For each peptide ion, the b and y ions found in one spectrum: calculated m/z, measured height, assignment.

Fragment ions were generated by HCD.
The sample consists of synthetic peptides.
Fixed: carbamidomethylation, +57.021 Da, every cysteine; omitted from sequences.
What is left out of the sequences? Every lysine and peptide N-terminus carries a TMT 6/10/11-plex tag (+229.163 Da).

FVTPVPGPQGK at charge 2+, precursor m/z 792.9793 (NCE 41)
376.276  1000 (y1)
377.239  8198 (b1)
406.745  500 (y6^2)
433.297  2900 (y2)
476.307  5098 (b2)
561.356  600 (y3)
577.355  4299 (b3)
658.409  3000 (y4)
674.407  300 (b4)
715.430  2500 (y5)
773.476  1000 (b5)
812.483  10000 (y6)
911.551  400 (y7)
927.550  200 (b7)
1008.604  600 (y8)
1109.652  200 (y9)

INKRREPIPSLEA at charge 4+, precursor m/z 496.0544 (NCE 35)
219.098  300 (y2)
376.257  600 (b5^3)
419.271  200 (b6^3)
489.317  1801 (b8^3)
521.668  1100 (b9^3)
550.679  10000 (b10^3)
563.882  300 (b5^2)
588.373  3701 (b11^3)
628.404  600 (b6^2)
631.388  3301 (b12^3)
733.472  400 (b8^2)
825.514  1400 (b10^2)

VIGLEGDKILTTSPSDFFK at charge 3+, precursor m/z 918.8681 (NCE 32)
329.239  6875 (b1)
376.276  3542 (y1)
442.323  3230 (b2)
485.266  833 (y6^2)
499.344  1250 (b3)
523.344  1979 (y2)
528.782  417 (y7^2)
612.428  1562 (b4)
635.892  3958 (b8^2)
670.413  6665 (y3)
692.434  6978 (b9^2)
741.471  2291 (b5)
748.976  8022 (b10^2)
785.440  729 (y4)
798.492  417 (b6)
799.500  4792 (b11^2)
850.024  4270 (b12^2)
872.472  833 (y5)
893.540  6875 (b13^2)
913.519  8438 (b7)
921.542  10000 (y12^2)
969.524  8228 (y6)
979.056  521 (y13^2)
985.582  521 (b15^2)
1007.567  3230 (y14^2)
1043.096  6250 (b16^2)
1056.556  3750 (y7)
1072.088  1771 (y15^2)
1116.630  1354 (b17^2)
1128.630  938 (y16^2)
1157.141  4270 (y17^2)
1157.604  6353 (y8)
1190.164  938 (b18^2)
1213.683  5625 (y18^2)
1258.652  3750 (y9)
1270.777  312 (b8)
1371.736  2396 (y10)
1383.861  417 (b9)
1484.820  521 (y11)
1496.945  312 (b10)
1786.073  312 (b13)

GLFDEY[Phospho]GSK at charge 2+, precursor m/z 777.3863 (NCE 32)
287.192  3899 (b1)
376.276  3201 (y1)
400.276  5898 (b2)
463.308  1100 (y2)
520.329  2400 (y3)
547.344  3301 (b3)
634.294  100 (y8^2)
662.371  10000 (b4)
763.359  2300 (y4)
791.414  2200 (b5)
892.401  2200 (y5)
1007.428  1899 (y6)
1034.443  600 (b6)
1091.465  300 (b7)
1154.497  1400 (y7)
1178.497  400 (b8)
1267.581  400 (y8)

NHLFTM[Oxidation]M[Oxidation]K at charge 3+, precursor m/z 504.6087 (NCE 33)
241.140  3401 (b2^2)
262.159  500 (y2^2)
297.682  7700 (b3^2)
335.677  1500 (y3^2)
344.213  1200 (b1)
371.216  3000 (b4^2)
376.276  3000 (y1)
386.201  1600 (y4^2)
421.740  1400 (b5^2)
459.735  400 (y5^2)
481.272  10000 (b2)
495.257  700 (b6^2)
523.311  2000 (y2)
594.356  2700 (b3)
670.347  500 (y3)
741.424  900 (b4)
771.394  500 (y4)
842.472  200 (b5)
918.463  200 (y5)

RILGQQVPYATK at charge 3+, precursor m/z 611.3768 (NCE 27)
376.276  600 (y1)
399.263  200 (b5^2)
404.742  3701 (y5^2)
454.276  300 (y6^2)
463.293  3101 (b6^2)
477.323  900 (y2)
512.827  10000 (b7^2)
548.361  1200 (y3)
561.353  700 (b8^2)
642.885  800 (b9^2)
678.404  500 (b10^2)
711.424  700 (y4)
728.927  200 (b11^2)
808.477  5898 (y5)
925.578  500 (b6)
1024.646  1400 (b7)

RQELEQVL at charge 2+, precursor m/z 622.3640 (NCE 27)
132.102  300 (y1)
231.170  700 (y2)
359.229  200 (y3)
378.732  300 (b4^2)
386.271  200 (b1)
443.253  1801 (b5^2)
507.283  6401 (b6^2)
556.817  10000 (b7^2)
601.356  200 (y5)
643.372  400 (b3)
756.457  100 (b4)
885.499  400 (b5)
1013.558  700 (b6)

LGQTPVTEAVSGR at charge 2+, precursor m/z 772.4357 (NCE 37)
175.119  4299 (y1)
232.140  1000 (y2)
319.172  1500 (y3)
343.254  6201 (b1)
400.276  3601 (b2)
418.241  1000 (y4)
489.278  6201 (y5)
528.334  7002 (b3)
618.321  1100 (y6)
629.382  9199 (b4)
719.368  1899 (y7)
818.437  800 (y8)
825.503  3701 (b6)
915.489  10000 (y9)
926.551  1500 (b7)
1016.537  3301 (y10)
1055.593  2900 (b8)
1126.631  3000 (b9)
1144.596  1200 (y11)
1201.617  8701 (y12)
1225.699  1000 (b10)
1312.731  400 (b11)

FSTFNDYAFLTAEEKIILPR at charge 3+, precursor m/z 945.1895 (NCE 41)
175.119  1801 (y1)
272.172  3201 (y2)
377.239  3000 (b1)
385.256  1400 (y3)
464.271  2700 (b2)
484.845  600 (y6^2)
498.340  1200 (y4)
549.366  800 (y7^2)
565.318  3799 (b3)
611.424  1000 (y5)
649.406  400 (y9^2)
699.930  700 (y10^2)
712.387  2600 (b4)
756.472  400 (y11^2)
826.430  1300 (b5)
830.006  300 (y12^2)
941.457  10000 (b6)
968.682  800 (y6)
1097.724  800 (y7)
1104.520  2000 (b7)
1112.072  400 (b15^2)
1175.557  2000 (b8)
1226.767  800 (y8)
1297.804  1000 (y9)
1398.852  1600 (y10)
1511.936  500 (y11)
1659.004  500 (y12)

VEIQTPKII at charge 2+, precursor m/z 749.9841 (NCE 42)
329.239  4600 (b1)
458.281  10000 (b2)
571.365  3301 (b3)
602.444  700 (y3)
627.895  1801 (b7^2)
684.437  600 (b8^2)
699.497  4500 (y4)
800.472  2000 (b5)
928.603  600 (y6)
1041.687  300 (y7)
1170.729  300 (y8)